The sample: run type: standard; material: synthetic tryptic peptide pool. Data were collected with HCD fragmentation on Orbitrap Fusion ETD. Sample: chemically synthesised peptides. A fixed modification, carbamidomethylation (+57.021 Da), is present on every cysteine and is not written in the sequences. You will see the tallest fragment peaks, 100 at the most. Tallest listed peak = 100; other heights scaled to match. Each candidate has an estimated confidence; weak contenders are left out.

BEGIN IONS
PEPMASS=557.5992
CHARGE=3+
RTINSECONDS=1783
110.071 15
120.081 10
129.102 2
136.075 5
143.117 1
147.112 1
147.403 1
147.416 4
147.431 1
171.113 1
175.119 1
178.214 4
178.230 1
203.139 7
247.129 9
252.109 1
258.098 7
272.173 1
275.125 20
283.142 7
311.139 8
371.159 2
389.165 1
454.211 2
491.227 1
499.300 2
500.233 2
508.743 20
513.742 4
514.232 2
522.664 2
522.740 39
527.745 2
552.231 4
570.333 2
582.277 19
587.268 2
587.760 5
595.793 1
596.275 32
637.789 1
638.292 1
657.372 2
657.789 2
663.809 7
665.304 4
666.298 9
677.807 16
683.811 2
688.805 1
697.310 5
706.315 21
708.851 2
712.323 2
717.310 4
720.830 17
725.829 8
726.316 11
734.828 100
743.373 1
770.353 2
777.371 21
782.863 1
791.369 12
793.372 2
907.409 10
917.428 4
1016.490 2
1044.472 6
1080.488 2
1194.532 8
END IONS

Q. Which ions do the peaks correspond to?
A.
| m/z | ion |
|---|---|
| 203.139 | y2 +LA |
| 275.125 | b2 +HH |
| 389.165 | b3 +N |
| 552.231 | b4 +Y |
| 793.372 | b6 +LQ |
| 907.409 | b7 +N |
| 454.211 | b7 2+ |
| 1044.472 | b8 +H |
| 522.740 | b8 2+ |
| 596.275 | b9 2+ +F |
| 677.807 | b10 2+ +Y |
| 706.315 | b11 2+ +G |
| 734.828 | b12 2+ +G |
| 791.369 | b13 2+ +L |
| 371.159 | b3-H2O |
| 514.232 | b8-NH3 2+ |
| 587.268 | b9-H2O 2+ |
| 587.760 | b9-NH3 2+ |
| 697.310 | b11-H2O 2+ |
| 726.316 | b12-NH3 2+ |
| 782.863 | b13-NH3 2+ |
| 247.129 | a2 |
| 1016.490 | a8 |
| 143.117 | GL-CO internal |
| 171.113 | GL internal |
| 252.109 | HN internal |
| 283.142 | FY-CO internal |
| 311.139 | FY internal |
| 110.071 | Imm-H |
| 120.081 | Imm-F |
| 136.075 | Imm-Y |

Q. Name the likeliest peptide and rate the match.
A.
1. HHNYLQNHFYGGLA (prob. 0.99)

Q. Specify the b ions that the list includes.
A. b2, b3, b4, b6, b7, b8, b9, b10, b11, b12 and b13.

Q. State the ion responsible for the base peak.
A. m/z 734.828 is labelled b12 2+, which refers to the first 12 residues (HHNYLQNHFYGG), charge 2+.

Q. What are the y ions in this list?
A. y2.